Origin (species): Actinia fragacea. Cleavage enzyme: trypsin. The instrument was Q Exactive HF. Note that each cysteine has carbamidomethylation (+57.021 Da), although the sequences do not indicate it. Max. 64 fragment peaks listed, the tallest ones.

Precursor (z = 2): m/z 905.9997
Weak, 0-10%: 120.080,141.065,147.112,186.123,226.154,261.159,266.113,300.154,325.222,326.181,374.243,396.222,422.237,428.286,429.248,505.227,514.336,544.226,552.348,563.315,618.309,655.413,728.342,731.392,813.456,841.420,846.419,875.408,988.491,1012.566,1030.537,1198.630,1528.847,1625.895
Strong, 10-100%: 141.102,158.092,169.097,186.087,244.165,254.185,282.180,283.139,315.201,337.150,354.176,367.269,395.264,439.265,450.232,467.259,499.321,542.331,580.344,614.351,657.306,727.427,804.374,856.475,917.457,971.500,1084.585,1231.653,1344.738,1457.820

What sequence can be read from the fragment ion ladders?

Precursor at m/z 905.9997 and 2+, hence neutral mass 1809.985 Da.

y-ion ladder, read starting at the C-terminus, from H2O plus a proton (19.018):
y1 147.112: +128.094 = K
y2 244.165: +97.053 = P
y3 315.201: +71.036 = A
y4 428.286: +113.085 = L/I
y5 499.321: +71.035 = A
y6 614.351: +115.030 = D
y8 856.475: +242.124 = a gap, perhaps E + L/I, or K + N
y9 971.500: +115.025 = D
y11 1231.653: +260.153 = a gap, perhaps F + L/I
y12 1344.738: +113.085 = L/I
y13 1457.820: +113.082 = L/I
y14 1528.847: +71.027 = A
y15 1625.895: +97.048 = P
Gap from the last y ion to MH+: 185.10 = a gap, perhaps A + N, or G + K, or G + Q

b ladder as read from the N-terminus, with a proton (1.007) as the base:
b2 186.087: +185.080 = a gap, perhaps A + N, or G + Q
b3 283.139: +97.052 = P
b4 354.176: +71.037 = A
b5 467.259: +113.083 = L/I
b6 580.344: +113.085 = L/I

From these steps alone: {185.080}PALL{260.153}D{242.124}DALAPK. Read L as L or I.

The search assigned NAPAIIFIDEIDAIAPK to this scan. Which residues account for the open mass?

185.080: NA, 185.080 by calculation
260.153: FI, 260.152 by calculation
242.124: EI, 242.127 by calculation
Total: 1809.988 Da calculated, 1809.985 Da from the precursor.

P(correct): 99%
Labelled peaks: y1+ = 147.112, y2+ = 244.165, y3+ = 315.201, y4+ = 428.286, y5+ = 499.321, y6+ = 614.351, y8+ = 856.475, y9+ = 971.500, y11+ = 1231.653, y12+ = 1344.738, y13+ = 1457.820, y14+ = 1528.847, y15+ = 1625.895, y15++ = 813.456, b2+ = 186.087, b3+ = 283.139, b4+ = 354.176, b5+ = 467.259, b6+ = 580.344, y2-H2O+ = 226.154, b3-NH3+ = 266.113, b4-NH3+ = 337.150, b5-NH3+ = 450.232, b6-NH3+ = 563.315, a2+ = 158.092, a4+ = 326.181, a5+ = 439.265, a6+ = 552.348, int. AP-CO = 141.102, int. AP = 169.097, int. IF = 261.159, int. PAI = 282.180, int. IDA = 300.154, int. IIF = 374.243, int. PAII = 395.264, int. FIDE = 505.227, int. PAIIF = 542.331, int. PAIIFI = 655.413, imm(F) = 120.080